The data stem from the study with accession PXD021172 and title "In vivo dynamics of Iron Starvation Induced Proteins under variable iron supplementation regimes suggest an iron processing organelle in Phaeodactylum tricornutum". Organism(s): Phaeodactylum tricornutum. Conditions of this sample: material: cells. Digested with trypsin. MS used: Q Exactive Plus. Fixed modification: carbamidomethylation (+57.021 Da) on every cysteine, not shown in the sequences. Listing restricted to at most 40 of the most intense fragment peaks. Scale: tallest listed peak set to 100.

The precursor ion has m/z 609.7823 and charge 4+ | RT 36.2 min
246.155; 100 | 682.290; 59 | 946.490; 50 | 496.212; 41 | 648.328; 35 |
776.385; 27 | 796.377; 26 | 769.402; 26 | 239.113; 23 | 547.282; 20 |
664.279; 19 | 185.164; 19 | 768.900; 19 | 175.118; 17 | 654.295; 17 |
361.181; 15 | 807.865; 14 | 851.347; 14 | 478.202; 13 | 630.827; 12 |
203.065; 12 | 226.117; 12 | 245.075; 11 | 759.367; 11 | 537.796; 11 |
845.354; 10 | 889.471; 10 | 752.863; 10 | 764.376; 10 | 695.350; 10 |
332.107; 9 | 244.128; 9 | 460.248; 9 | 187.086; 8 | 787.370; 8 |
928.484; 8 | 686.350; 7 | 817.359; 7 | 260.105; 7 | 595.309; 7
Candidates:
- HTAGEWYSDEADKGIQTSVDAR 0.99
Calculated mass: 2435.0989 Da; Explained intensity: 80%; Bond coverage: 18 of 21; Protein: Calreticulin (PHATRDRAFT_41172, B7GDH4); Residues: 53-74; Species: Phaeodactylum tricornutum; Order not fixed by the main ion series: H1-T2, A3-E5
Peak identities:
mz,ion
175.12,y1
246.16,y2
361.18,y3
460.25,y4
547.28,y5
648.33,y6
776.39,y7
889.47,y8
946.49,y9
537.80,y10 2+
595.31,y11 2+
630.83,y12 2+
695.35,y13 2+
752.86,y14 2+
796.38,y15 2+
239.11,b2
496.21,b5
682.29,b6
845.35,b7
928.48,y9-H2O
787.37,y15-H2O 2+
478.20,b5-H2O
664.28,b6-H2O
654.30,a6
817.36,a7
203.07,internal-SD
244.13,internal-DK
245.08,internal-DE
332.11,internal-SDE